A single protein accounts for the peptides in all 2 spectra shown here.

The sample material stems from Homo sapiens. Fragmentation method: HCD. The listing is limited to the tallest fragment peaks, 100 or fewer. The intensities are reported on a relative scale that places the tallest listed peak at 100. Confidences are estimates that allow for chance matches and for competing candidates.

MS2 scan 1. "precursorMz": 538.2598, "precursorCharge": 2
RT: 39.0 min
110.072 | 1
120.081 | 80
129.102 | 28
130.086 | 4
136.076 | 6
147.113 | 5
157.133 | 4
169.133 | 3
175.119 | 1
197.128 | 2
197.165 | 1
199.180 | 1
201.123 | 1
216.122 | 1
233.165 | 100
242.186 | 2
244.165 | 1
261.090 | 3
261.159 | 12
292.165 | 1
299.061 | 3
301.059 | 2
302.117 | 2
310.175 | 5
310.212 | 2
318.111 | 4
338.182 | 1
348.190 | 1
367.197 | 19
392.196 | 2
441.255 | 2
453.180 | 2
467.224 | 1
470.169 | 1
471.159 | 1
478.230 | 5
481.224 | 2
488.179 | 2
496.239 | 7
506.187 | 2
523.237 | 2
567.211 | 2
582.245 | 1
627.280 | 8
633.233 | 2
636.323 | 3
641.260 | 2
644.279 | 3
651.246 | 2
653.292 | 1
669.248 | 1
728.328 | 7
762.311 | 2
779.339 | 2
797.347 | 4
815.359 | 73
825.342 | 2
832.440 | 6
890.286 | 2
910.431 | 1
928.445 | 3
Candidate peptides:
- FISTMEGYK (0.99)
Peaks accounted for:
immonium F	120.08
y1-H2O	129.10
y1-NH3	130.09
immonium Y	136.08
y1	147.11
IS internal	201.12
a2	233.17
ME internal	261.09
b2	261.16
y2-H2O	292.17
y2	310.18
MEG internal	318.11
b3	348.19
y3	367.20
y4-H2O	478.23
y4	496.24
y5	627.28
y6	728.33
y7-H2O	797.35
y7	815.36
y8-H2O	910.43
y8	928.45

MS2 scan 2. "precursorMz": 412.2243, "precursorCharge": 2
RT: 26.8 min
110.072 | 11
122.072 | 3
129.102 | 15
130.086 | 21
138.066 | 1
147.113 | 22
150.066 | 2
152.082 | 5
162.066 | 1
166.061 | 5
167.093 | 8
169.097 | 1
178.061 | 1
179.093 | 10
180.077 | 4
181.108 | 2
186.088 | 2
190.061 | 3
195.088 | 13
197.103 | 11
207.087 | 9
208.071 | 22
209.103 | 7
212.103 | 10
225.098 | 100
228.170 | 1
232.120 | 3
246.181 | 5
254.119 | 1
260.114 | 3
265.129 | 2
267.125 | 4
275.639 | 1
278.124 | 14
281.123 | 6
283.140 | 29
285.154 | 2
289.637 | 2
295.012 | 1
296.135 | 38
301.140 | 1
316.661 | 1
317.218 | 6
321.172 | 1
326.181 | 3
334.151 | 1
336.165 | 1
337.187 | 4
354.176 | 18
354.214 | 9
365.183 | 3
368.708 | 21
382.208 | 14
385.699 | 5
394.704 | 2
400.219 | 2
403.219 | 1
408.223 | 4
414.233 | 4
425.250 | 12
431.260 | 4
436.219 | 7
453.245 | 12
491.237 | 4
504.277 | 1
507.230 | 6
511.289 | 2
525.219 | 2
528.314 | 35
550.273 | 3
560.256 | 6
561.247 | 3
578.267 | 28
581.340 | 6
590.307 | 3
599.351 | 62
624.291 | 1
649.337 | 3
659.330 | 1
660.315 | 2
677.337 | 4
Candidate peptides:
- SHAPNAVK (0.99)
Peaks accounted for:
immonium H	110.07
y1-H2O	129.10
y1-NH3	130.09
y1	147.11
AP internal	169.10
HA-CO internal	181.11
NA internal	186.09
a2	197.10
b2-H2O	207.09
HA internal	209.10
PN internal	212.10
b2	225.10
y2-H2O	228.17
y2	246.18
b5++	254.12
b3-H2O	278.12
b6-NH3++	281.12
APN internal	283.14
NAV internal	285.15
b6++	289.64
b3	296.14
y3	317.22
APNA internal	354.18
y7++	368.71
PNAV internal	382.21
precursor-H2O++	403.22
y4-NH3	414.23
y4	431.26
b5	507.23
y5-NH3	511.29
y5	528.31
a6	550.27
b6-H2O	560.26
b6	578.27
y6	599.35
a7	649.34
b7-H2O	659.33
b7-NH3	660.32
b7	677.34

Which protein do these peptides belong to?
Gamma-glutamyl hydrolase (GGH, Q92820).

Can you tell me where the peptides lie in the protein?
FISTMEGYK (227-235), SHAPNAVK (259-266).

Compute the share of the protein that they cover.
Covered residues: 17/318 (5%).